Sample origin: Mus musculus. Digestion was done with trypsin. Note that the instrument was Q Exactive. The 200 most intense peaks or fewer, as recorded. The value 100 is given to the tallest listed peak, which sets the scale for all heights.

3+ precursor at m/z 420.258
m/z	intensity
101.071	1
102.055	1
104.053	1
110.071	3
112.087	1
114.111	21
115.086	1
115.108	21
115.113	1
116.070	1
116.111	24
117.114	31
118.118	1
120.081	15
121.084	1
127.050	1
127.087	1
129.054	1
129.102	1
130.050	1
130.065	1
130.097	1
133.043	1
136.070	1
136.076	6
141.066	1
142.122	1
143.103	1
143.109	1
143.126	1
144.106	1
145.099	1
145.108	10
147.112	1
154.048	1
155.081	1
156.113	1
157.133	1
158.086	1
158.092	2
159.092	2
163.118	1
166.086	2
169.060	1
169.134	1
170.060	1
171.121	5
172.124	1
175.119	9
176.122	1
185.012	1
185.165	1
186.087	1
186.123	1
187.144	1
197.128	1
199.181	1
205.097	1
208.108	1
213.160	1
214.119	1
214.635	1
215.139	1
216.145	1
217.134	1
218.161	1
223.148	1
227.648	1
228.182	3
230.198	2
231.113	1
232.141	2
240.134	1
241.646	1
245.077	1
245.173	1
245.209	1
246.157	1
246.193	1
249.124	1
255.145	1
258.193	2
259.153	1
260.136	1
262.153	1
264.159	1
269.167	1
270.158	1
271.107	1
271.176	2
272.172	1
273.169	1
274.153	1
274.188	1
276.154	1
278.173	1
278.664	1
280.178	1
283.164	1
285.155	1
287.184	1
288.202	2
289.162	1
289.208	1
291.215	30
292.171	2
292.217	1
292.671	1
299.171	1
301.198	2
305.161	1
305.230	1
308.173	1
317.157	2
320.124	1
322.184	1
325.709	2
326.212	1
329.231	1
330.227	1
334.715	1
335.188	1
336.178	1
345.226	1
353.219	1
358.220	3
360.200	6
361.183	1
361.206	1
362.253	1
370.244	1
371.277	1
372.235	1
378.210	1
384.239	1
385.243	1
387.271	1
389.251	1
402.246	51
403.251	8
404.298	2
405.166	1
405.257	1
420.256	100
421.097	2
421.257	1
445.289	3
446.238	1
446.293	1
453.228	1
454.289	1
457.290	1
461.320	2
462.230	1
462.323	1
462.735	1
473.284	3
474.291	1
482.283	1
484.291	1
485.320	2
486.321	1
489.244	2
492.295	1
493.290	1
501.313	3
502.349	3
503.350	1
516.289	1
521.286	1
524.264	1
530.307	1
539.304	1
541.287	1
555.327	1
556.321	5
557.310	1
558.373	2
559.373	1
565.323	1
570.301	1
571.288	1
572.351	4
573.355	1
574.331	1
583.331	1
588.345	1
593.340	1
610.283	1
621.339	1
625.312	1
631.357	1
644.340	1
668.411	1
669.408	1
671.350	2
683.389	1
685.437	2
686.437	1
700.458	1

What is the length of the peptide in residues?
10 residues.

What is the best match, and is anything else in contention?
[+144.1021]-TNITLANVIR
ID confidence: 99%

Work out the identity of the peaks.
112.087 immonium R-NH3, 114.111 reporter ion, 115.108 reporter ion, 115.113 reporter ion, 116.111 reporter ion, 117.114 reporter ion, 118.118 reporter ion isotope, 145.108 cleaved tag, 158.092 y1-NH3, 175.119 y1, 176.122 y1 isotope, 218.161 a1, 246.157 b1, 271.176 y2-NH3, 288.202 y2, 360.200 b2, 361.206 b2 isotope, 370.244 y3-NH3, 387.271 y3, 420.256 precursor³⁺, 445.289 a3, 446.293 a3 isotope, 473.284 b3, 474.291 b3 isotope, 484.291 y4-NH3, 501.313 y4, 555.327 y5-NH3, 556.321 b4-H2O, 557.310 b4-NH3, 572.351 y5, 573.355 y5 isotope, 574.331 b4, 668.411 y6-NH3, 685.437 y6, 686.437 y6 isotope

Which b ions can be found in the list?
b1, b2, b3 and b4.